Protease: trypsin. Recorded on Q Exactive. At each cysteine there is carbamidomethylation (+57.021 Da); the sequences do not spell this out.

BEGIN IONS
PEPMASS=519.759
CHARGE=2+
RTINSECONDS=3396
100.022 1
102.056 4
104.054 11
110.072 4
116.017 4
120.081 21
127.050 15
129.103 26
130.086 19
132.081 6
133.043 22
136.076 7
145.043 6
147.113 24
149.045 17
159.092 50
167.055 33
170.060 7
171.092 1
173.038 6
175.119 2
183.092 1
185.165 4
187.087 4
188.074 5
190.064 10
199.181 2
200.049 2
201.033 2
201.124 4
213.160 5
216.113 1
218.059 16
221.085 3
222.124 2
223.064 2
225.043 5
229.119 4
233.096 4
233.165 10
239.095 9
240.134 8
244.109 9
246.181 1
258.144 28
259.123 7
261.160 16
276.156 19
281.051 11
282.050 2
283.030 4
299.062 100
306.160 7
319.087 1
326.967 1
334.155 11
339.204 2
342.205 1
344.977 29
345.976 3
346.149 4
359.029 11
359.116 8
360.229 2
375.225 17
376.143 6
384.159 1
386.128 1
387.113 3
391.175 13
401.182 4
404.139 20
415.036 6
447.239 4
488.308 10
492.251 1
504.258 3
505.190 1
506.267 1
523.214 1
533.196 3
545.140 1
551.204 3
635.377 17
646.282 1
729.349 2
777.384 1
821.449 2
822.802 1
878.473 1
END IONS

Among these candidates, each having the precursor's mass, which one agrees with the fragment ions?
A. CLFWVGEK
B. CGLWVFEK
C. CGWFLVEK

Which one? C, CGWFLVEK.

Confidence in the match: confident, 99%
What each peak is:
147.113 → y1 +K
276.156 → y2 +E
375.225 → y3 +V
488.308 → y4 +L
635.377 → y5 +F
821.449 → y6 +W
878.473 → y7 +G
218.059 → b2 +CG
404.139 → b3 +W
551.204 → b4 +F
129.103 → y1-H2O
130.086 → y1-NH3
258.144 → y2-H2O
200.049 → b2-H2O
386.128 → b3-H2O
533.196 → b4-H2O
646.282 → b5-H2O
133.043 → a1
190.064 → a2
376.143 → a3
523.214 → a4
342.205 → int(LVE)
360.229 → int(FLV)
391.175 → int(GWF)
447.239 → int(WFL)
504.258 → int(GWFL)
102.056 → imm E
120.081 → imm F
159.092 → imm W